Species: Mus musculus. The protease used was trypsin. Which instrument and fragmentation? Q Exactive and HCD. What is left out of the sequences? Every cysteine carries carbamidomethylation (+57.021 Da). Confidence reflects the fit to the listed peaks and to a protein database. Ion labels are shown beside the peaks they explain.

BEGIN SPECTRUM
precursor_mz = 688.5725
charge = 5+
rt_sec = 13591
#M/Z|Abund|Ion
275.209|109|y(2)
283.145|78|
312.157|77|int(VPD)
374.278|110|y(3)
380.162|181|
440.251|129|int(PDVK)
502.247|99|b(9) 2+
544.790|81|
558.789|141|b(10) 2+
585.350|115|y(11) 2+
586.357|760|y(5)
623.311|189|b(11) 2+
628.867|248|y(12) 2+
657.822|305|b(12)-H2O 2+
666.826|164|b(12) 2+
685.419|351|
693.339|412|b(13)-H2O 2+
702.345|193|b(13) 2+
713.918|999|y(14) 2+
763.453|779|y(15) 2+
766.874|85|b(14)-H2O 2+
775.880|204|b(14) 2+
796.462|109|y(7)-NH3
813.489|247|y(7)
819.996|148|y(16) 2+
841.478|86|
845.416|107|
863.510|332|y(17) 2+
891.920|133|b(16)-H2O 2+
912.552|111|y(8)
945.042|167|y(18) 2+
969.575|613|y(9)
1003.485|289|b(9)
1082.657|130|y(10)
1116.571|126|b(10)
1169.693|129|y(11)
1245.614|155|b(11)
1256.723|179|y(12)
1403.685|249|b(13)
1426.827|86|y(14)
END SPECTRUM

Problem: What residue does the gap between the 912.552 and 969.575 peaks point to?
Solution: The spacing comes out at 57.023. That corresponds to glycine (G), residue mass 57.021.

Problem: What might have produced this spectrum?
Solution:
1. ASLDRPFTDLESAFYSIVGLSSLGVQVPDVKK (confidence 0.99)